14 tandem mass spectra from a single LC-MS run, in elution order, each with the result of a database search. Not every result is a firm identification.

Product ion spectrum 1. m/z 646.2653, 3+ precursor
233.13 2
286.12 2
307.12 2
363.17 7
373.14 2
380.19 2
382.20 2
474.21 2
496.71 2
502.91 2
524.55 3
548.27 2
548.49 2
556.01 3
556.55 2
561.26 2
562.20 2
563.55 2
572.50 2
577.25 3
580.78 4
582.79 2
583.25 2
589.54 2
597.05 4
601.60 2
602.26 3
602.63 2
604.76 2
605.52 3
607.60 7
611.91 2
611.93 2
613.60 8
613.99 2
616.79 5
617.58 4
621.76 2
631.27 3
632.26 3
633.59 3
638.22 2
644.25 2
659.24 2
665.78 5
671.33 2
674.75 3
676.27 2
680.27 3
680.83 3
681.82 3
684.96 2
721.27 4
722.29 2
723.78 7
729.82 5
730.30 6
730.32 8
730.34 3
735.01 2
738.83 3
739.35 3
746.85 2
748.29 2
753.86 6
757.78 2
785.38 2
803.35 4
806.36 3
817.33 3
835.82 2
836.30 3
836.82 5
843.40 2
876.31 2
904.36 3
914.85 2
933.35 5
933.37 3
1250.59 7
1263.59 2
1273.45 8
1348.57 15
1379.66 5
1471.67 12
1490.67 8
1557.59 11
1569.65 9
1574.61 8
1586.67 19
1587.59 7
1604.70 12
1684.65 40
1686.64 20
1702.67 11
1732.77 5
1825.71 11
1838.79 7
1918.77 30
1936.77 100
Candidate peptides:
#1 SFQQSS(ph)LSRDS(ph)QGHGR	toss-up
#2 SFQQSSLS(ph)RDS(ph)QGHGR	long shot
Fragment annotation (best match): 363.17 -> b3+, 496.71 -> y8++, 613.60 -> p-H3PO4+++, 631.27 -> y11-H3PO4++, 680.27 -> y11++, 721.27 -> y6+, 723.78 -> y12++, 738.83 -> y13-H3PO4++, 836.30 -> y7+, 1348.57 -> y12-H3PO4+, 1557.59 -> y13-NH3+, 1574.61 -> y13+, 1604.70 -> y14-H3PO4+, 1684.65 -> y14-H2O+, 1702.67 -> y14+, 1936.77 -> p+

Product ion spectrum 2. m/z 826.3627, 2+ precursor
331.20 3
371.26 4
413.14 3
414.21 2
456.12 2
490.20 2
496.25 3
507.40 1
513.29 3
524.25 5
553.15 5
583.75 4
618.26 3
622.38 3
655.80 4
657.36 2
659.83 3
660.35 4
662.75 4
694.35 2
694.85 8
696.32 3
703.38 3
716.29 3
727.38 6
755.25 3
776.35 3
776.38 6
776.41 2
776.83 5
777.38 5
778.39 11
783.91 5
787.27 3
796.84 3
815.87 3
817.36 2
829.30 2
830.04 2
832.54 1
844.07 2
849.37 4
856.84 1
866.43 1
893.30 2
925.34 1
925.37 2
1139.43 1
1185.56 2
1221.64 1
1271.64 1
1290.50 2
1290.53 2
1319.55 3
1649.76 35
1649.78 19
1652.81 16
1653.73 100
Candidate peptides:
#1 ARGEVVDY(ph)SEQYR	likely
#2 ARGEVVDYS(ph)EQYR	long shot
#3 ARGEVVDYSEQY(ph)R	long shot
Fragment annotation (best match): 414.21 -> b4+, 496.25 -> b5-NH3+, 513.29 -> b5+, 727.38 -> b7+, 777.38 -> p-H3PO4++, 817.36 -> p-H2O++, 925.34 -> y6+, 1139.43 -> y8+

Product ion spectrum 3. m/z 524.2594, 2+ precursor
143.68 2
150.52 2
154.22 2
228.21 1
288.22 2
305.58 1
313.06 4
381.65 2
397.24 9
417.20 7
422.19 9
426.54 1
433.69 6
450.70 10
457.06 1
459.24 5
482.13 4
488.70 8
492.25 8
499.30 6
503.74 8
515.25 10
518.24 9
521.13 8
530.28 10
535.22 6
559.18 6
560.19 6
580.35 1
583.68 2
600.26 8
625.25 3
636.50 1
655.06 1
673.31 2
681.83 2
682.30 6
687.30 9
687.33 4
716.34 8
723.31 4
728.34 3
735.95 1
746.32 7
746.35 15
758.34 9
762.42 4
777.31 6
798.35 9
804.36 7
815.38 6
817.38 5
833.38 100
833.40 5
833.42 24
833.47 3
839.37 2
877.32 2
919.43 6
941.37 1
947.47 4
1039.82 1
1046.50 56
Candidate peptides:
#1 TISLDY(ph)KK	very likely
Fragment annotation: 397.24 -> b4-H2O+, 417.20 -> y6++, 515.25 -> p-H2O++, 518.24 -> y3+, 530.28 -> b5+, 728.34 -> y5-H2O+, 746.35 -> y5+, 815.38 -> y6-H2O+, 833.38 -> y6+

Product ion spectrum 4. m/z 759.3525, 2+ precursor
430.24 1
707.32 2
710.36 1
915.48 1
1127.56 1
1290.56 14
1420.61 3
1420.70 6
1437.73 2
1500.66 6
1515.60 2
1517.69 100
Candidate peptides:
#1 NLPSGY(ph)GYRPASR	long shot
#2 NLPSGYGY(ph)RPASR	long shot
#3 NLPS(ph)GYGYRPASR	long shot
Fragment annotation (best match): 430.24 -> y4+, 710.36 -> p-H3PO4++, 1290.56 -> y11+, 1517.69 -> p+

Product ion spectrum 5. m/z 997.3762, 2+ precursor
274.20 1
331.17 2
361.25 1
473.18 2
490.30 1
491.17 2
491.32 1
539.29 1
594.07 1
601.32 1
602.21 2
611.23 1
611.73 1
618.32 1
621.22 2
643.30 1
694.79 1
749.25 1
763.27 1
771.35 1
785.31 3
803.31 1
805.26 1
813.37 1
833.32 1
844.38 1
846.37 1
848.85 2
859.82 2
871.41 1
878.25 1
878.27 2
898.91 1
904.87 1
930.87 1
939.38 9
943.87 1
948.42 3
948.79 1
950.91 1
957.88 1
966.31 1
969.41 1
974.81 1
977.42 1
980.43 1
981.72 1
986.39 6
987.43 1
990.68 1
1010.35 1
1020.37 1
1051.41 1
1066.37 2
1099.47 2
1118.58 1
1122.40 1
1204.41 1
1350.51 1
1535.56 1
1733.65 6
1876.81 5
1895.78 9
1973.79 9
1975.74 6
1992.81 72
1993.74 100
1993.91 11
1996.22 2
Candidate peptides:
#1 C(cam)VAC(cam)EC(cam)DLGGSS(ph)SGAEVR	likely
#2 C(cam)VAC(cam)EC(cam)DLGGSSS(ph)GAEVR	long shot
Fragment annotation (best match): 491.17 -> b4+, 602.21 -> b5-H2O+, 618.32 -> y6+, 785.31 -> y7+, 986.39 -> y10+, 1099.47 -> y11+, 1122.40 -> b10+, 1993.74 -> p+

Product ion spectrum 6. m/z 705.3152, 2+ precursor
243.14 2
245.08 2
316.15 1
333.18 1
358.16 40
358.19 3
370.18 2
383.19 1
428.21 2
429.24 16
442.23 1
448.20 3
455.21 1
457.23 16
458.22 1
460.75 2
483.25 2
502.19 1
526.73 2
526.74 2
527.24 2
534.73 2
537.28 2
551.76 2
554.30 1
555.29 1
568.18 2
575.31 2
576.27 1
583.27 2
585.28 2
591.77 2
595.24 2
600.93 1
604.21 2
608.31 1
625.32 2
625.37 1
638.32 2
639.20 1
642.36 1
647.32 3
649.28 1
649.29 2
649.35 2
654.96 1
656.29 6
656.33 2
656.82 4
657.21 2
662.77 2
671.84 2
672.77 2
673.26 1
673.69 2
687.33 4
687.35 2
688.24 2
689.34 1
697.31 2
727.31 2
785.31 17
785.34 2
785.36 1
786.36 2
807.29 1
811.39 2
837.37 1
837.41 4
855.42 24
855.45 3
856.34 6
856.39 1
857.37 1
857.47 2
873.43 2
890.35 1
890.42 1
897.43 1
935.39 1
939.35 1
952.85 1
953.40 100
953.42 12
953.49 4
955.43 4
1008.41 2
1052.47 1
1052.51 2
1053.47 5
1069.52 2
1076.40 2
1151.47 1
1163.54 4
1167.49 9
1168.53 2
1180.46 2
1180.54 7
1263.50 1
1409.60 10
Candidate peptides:
#1 IEDVPAPS(ph)TSADK	toss-up
#2 IEDVPAPSTS(ph)ADK	long shot
#3 IEDVPAPST(ph)SADK	long shot
Fragment annotation (best match): 243.14 -> b2+, 245.08 -> int. ED, 316.15 -> y3-NH3+, 333.18 -> y3+, 358.16 -> b3+, 383.19 -> int. DVPA, 428.21 -> y9-H3PO4++, 429.24 -> a4+, 457.23 -> b4+, 526.73 -> y10++, 625.32 -> b6+, 639.20 -> int. PS(ph)TSAD, 656.33 -> p-H3PO4++, 687.33 -> y7-H3PO4+, 688.24 -> y6+, 785.31 -> y7+, 855.42 -> y9-H3PO4+, 856.34 -> y8+, 935.39 -> y9-H2O+, 953.40 -> y9+, 1052.47 -> y10+, 1069.52 -> y11-H3PO4+, 1167.49 -> y11+, 1263.50 -> b12+

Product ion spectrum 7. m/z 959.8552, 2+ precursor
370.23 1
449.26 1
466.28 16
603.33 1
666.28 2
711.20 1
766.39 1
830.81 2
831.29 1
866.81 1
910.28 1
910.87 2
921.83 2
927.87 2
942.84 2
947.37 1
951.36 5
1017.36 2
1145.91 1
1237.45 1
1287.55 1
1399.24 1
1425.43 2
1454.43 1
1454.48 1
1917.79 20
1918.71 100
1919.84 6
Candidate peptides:
#1 STAY(ph)EDYY(ph)YHPPPR	long shot
#2 STAYEDY(ph)Y(ph)YHPPPR	long shot
#3 S(ph)TAYEDYY(ph)YHPPPR	long shot
Fragment annotation (best match): 466.28 -> y4+, 603.33 -> y5+, 766.39 -> y6+, 910.28 -> b7+, 910.87 -> p-H3PO4++, 951.36 -> p-NH3++, 1918.71 -> p+

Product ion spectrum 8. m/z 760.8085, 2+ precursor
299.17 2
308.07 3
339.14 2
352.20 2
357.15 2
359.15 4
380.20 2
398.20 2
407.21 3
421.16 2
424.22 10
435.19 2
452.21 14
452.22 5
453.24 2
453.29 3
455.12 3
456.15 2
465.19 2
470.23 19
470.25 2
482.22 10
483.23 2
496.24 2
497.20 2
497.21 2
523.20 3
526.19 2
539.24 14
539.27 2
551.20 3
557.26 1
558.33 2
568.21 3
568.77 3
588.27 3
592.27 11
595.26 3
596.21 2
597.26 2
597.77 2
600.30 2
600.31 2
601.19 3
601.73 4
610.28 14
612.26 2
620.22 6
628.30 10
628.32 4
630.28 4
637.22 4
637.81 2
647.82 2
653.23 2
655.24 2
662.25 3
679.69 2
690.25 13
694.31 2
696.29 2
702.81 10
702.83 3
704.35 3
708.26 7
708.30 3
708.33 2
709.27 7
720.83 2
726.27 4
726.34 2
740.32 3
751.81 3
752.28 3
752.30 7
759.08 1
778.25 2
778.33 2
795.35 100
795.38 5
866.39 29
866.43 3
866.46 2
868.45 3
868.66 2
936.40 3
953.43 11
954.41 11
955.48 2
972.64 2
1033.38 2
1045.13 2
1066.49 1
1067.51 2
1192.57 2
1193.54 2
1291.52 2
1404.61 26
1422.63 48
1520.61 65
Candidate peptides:
#1 ETGS(ph)ISAPSEC(cam)FR	likely
#2 ET(ph)GSISAPSEC(cam)FR	long shot
Fragment annotation (best match): 455.12 -> b4+, 465.19 -> y3-NH3+, 470.23 -> b5-H3PO4+, 482.22 -> y3+, 557.26 -> b6-H3PO4+, 628.30 -> b7-H3PO4+, 637.22 -> b6-H2O+, 655.24 -> b6+, 696.29 -> y12++, 708.26 -> b7-H2O+, 726.27 -> b7+, 751.81 -> p-H2O++, 752.30 -> p-NH3++, 795.35 -> y6+, 866.39 -> y7+, 936.40 -> y8-NH3+, 953.43 -> y8+, 1066.49 -> y9+, 1520.61 -> p+

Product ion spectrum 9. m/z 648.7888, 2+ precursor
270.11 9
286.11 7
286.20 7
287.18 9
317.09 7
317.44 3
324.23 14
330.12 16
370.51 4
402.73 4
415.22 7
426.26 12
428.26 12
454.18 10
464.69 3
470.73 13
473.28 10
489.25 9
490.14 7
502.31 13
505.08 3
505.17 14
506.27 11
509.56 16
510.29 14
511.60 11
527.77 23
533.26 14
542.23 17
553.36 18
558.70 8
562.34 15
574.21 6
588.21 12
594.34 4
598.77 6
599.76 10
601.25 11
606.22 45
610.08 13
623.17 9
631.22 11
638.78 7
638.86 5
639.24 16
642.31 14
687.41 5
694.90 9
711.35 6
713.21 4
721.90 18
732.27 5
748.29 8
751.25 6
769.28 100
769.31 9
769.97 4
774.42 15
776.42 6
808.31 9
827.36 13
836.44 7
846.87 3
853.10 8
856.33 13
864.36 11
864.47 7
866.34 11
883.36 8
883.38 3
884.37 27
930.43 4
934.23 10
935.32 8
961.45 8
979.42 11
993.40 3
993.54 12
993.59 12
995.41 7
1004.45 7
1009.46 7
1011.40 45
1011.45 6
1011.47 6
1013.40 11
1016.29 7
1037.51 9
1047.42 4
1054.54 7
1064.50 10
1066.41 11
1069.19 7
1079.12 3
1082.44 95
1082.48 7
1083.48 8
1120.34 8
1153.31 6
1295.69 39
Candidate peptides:
#1 TLAELYTY(ph)DK	near certain
Fragment annotation: 415.22 -> b4+, 505.17 -> y3+, 510.29 -> b5-H2O+, 588.21 -> y4-H2O+, 606.22 -> y4+, 623.17 -> int. YTY(ph)D, 769.28 -> y5+, 864.36 -> y6-H2O+, 993.40 -> y7-H2O+, 1011.40 -> y7+, 1082.44 -> y8+

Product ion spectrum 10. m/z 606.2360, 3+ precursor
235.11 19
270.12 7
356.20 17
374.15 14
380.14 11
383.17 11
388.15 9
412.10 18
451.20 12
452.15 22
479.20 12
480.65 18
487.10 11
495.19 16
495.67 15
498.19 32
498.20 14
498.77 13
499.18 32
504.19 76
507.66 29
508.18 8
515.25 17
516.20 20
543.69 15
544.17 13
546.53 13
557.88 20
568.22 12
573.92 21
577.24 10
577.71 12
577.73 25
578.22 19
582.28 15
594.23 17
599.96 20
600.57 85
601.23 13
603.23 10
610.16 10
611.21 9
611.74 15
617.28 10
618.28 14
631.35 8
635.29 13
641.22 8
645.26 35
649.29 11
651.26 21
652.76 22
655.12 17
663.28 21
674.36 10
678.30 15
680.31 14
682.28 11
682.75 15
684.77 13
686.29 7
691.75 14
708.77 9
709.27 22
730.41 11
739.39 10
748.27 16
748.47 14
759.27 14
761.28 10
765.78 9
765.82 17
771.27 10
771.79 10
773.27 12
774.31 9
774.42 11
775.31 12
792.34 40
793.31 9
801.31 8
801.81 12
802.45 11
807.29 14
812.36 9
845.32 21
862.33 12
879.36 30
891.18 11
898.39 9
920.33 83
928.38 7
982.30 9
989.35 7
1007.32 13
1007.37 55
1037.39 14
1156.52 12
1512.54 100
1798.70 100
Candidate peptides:
#1 QSANDFFSYY(ph)DSHR	toss-up
#2 QSANDFFSY(ph)YDSHR	toss-up
Fragment annotation (best match): 235.11 -> int. FS, 383.17 -> b4-H2O+, 388.15 -> int. SAND, 452.15 -> y6-NH3++, 495.19 -> y7-H2O++, 495.67 -> y7-NH3++, 498.19 -> b5-H2O+, 499.18 -> b5-NH3+, 504.19 -> y7++, 516.20 -> b5+, 577.71 -> y8++, 600.57 -> p-NH3+++, 645.26 -> b6-H2O+, 651.26 -> y9++, 663.28 -> b6+, 708.77 -> y10++, 765.78 -> y11++, 792.34 -> b7-H2O+, 793.31 -> b7-NH3+, 801.31 -> y12++, 801.81 -> y12++ M+1, 879.36 -> b8-H2O+, 920.33 -> y6+, 989.35 -> y7-H2O+, 1007.37 -> y7+, 1512.54 -> y11-H2O+

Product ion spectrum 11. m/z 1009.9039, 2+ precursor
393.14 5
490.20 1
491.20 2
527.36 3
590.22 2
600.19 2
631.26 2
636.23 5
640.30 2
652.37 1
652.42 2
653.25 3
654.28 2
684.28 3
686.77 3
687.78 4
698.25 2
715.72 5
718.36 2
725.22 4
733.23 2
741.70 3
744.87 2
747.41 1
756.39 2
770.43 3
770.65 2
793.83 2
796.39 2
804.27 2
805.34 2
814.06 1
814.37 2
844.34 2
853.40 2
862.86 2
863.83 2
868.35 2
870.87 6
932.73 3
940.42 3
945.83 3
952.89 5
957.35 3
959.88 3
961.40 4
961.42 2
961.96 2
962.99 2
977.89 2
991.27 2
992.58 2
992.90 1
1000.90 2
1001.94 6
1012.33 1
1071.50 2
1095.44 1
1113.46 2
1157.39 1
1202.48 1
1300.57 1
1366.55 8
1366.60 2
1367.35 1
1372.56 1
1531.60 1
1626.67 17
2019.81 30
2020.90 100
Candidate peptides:
#1 DYNPYPY(ph)SDAINTYDK	likely
#2 DYNPYPYS(ph)DAINTYDK	long shot
Fragment annotation (best match): 393.14 -> b3+, 490.20 -> b4+, 636.23 -> b5-NH3+, 640.30 -> y5+, 653.25 -> b5+, 805.34 -> y13-NH3++, 870.87 -> y14++, 1000.90 -> p-H2O++, 1366.55 -> y11+, 1626.67 -> y13+

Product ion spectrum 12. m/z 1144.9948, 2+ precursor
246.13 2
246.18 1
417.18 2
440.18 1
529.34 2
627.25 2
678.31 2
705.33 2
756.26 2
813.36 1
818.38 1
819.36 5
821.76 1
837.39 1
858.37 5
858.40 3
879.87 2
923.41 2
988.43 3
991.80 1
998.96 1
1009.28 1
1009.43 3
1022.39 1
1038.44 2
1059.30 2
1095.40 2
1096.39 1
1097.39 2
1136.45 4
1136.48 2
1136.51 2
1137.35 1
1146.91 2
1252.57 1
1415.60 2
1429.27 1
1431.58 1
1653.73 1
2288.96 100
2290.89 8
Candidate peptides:
#1 SWTSSSSLSDTYEPNYGT(ph)VK	toss-up
#2 SWTSSSSLSDTYEPNY(ph)GTVK	toss-up
Fragment annotation (best match): 246.18 -> y2+, 678.31 -> y12-H3PO4++, 818.38 -> b8-H2O+, 858.37 -> y7+, 923.41 -> b9+, 1038.44 -> b10+, 1136.48 -> p-NH3++, 1431.58 -> b13+, 1653.73 -> y14+, 2288.96 -> p+

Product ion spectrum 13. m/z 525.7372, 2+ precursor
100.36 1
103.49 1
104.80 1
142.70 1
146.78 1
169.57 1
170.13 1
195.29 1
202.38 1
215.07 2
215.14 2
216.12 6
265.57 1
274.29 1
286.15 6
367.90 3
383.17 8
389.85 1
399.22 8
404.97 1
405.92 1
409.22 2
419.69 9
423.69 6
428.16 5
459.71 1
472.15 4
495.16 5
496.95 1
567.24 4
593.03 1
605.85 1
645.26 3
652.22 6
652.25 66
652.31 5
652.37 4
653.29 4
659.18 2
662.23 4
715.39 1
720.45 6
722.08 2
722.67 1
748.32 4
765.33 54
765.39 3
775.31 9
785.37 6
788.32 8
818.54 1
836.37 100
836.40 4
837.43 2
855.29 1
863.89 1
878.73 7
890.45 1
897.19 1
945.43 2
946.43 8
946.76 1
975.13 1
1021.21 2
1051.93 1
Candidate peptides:
#1 DVAIY(ph)FSR	near certain
Fragment annotation: 383.17 -> y5++, 399.22 -> b4+, 409.22 -> y3+, 428.16 -> int. AIY(ph), 459.71 -> y7-NH3++, 652.25 -> y4+, 765.33 -> y5+, 836.37 -> y6+

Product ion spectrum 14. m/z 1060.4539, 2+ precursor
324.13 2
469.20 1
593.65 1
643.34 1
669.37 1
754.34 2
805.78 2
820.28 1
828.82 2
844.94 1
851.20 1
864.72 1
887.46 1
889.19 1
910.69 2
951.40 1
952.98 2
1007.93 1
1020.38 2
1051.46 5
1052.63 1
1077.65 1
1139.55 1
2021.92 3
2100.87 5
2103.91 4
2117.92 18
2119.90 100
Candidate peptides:
#1 EAEHLSSPWGESS(ph)PEELR	toss-up
#2 EAEHLSSPWGES(ph)SPEELR	long shot
Fragment annotation (best match): 643.34 -> y5+, 754.34 -> b7+, 951.40 -> y16-H2O++, 1051.46 -> p-H2O++, 2119.90 -> p+

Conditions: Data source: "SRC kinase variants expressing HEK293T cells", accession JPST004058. The biological source of the sample is Homo sapiens. Enzymatic digestion was performed using trypsin.